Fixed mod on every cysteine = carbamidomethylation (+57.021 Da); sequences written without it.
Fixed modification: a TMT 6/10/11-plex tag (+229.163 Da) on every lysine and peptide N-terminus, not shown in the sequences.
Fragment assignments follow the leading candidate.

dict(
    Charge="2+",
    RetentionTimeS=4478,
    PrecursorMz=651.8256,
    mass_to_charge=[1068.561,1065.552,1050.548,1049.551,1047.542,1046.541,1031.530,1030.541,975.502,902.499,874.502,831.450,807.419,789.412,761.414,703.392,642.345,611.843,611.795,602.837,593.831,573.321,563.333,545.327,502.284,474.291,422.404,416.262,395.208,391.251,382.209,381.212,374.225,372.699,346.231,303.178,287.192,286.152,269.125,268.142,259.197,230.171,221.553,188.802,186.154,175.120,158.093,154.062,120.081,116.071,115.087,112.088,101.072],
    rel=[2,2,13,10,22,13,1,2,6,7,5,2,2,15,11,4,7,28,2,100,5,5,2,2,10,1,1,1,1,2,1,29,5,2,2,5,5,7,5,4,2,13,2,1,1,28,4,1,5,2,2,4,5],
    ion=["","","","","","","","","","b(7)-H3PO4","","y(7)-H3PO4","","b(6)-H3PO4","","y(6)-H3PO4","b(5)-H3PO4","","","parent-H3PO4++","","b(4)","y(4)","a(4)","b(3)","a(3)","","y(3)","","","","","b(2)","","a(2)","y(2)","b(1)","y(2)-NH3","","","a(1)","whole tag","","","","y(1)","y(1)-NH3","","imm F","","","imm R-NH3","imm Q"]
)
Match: GSQAS(+79.97)FLQR [0.99]
Elemental formula: C50[13C]4H89N15[15N]O19P | Matched intensity: 57% | Cleavages seen: 8 of 8 | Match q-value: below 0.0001 | Precursor neutral mass: 1301.637 Da | Order not fixed by the main ion series: none

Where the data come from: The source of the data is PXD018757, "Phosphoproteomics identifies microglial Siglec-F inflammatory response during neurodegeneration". The sample was obtained from Mus musculus. Sample conditions: method: TMT labelled, phosphopeptide enrichment, LC-MS/MS. The proteins had been digested by trypsin. Peptides were fragmented with HCD.